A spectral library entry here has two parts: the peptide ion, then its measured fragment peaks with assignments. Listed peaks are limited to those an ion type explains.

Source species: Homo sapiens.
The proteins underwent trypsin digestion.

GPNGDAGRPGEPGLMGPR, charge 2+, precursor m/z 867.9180
1010.506 / 1.000 (y10)
727.390 / 0.668 (y7)
175.118 / 0.211 (y1)
1247.609 / 0.207 (a14)
980.456 / 0.198 (a11)
1008.446 / 0.196 (b11)
312.165 / 0.195 (y3-NH3)
155.081 / 0.183 (b2)
1277.637 / 0.155 (y13-NH3)
1206.602 / 0.142 (y12-NH3)
647.836 / 0.142 (y13++)
725.331 / 0.140 (b8)
255.144 / 0.131 (y2-NH3)
913.453 / 0.122 (y9)
158.092 / 0.105 (y1-NH3)
268.164 / 0.099 (internal-PGL)
1162.522 / 0.092 (b13)
1436.671 / 0.090 (a16 isotope)
1464.665 / 0.088 (b16 isotope)
329.192 / 0.078 (y3)
424.145 / 0.078 (b5-NH3)
993.482 / 0.075 (y10-NH3)
1450.688 / 0.075 (y15-NH3 isotope)
269.123 / 0.075 (b3)
1435.673 / 0.074 (a16)
285.165 / 0.072 (internal-AGR)
443.205 / 0.071 (y4-NH3)
1563.729 / 0.071 (y16-NH3)
212.102 / 0.070 (internal-PN)
859.907 / 0.066 (precursor-NH3++ isotope)
284.123 / 0.063 (internal-PGE)
1463.665 / 0.063 (b16)
710.363 / 0.061 (y7-NH3)
187.070 / 0.058 (internal-DA)
460.232 / 0.056 (y4)
697.336 / 0.056 (a8)
384.150 / 0.051 (internal-PNGD)
512.209 / 0.051 (b6)
441.171 / 0.049 (b5)
399.206 / 0.046 (internal-PGLM)
1449.688 / 0.046 (y15-NH3)
708.306 / 0.045 (b8-NH3)
859.410 / 0.043 (precursor-NH3++)
1275.609 / 0.043 (b14)
551.282 / 0.041 (internal-PGEPGL)
ID confidence: confident

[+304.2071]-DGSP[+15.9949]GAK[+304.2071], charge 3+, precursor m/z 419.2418
451.319 / 1.000 (y1)
564.294 / 0.927 (b3)
579.377 / 0.766 (y3)
536.299 / 0.725 (a3)
477.261 / 0.712 (b2)
546.283 / 0.667 (b3-H2O)
522.356 / 0.414 (y2)
143.081 / 0.341 (internal-P[+15.9949]G-CO)
171.076 / 0.334 (internal-P[+15.9949]G)
305.213 / 0.273 (tag ion)
734.363 / 0.190 (b5)
346.716 / 0.083 (y4++)
449.267 / 0.072 (a2)
692.425 / 0.068 (y4)
242.112 / 0.047 (internal-P[+15.9949]GA)
706.368 / 0.044 (a5)
677.341 / 0.023 (b4)
659.332 / 0.021 (b4-H2O)
716.352 / 0.016 (b5-H2O)
434.293 / 0.015 (y1-NH3)
561.367 / 0.010 (y3-H2O)
ID confidence: fairly confident

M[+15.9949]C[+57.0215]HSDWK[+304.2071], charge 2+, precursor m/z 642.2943
637.398 / 1.000 (y2)
451.319 / 0.942 (y1)
839.456 / 0.925 (y4)
752.424 / 0.566 (y3)
340.124 / 0.364 (internal-HSD)
445.131 / 0.268 (b3)
305.213 / 0.263 (tag ion)
322.113 / 0.262 (internal-HSD-H2O)
629.180 / 0.169 (b5-H2O)
647.189 / 0.153 (b5)
427.121 / 0.128 (b3-H2O)
159.091 / 0.115 (immonium W)
532.164 / 0.098 (b4)
821.442 / 0.081 (y4-H2O)
976.513 / 0.062 (y5)
488.761 / 0.060 (y5++)
620.369 / 0.060 (y2-NH3)
526.202 / 0.057 (internal-HSDW)
479.755 / 0.056 (y5-H2O++)
ID confidence: confident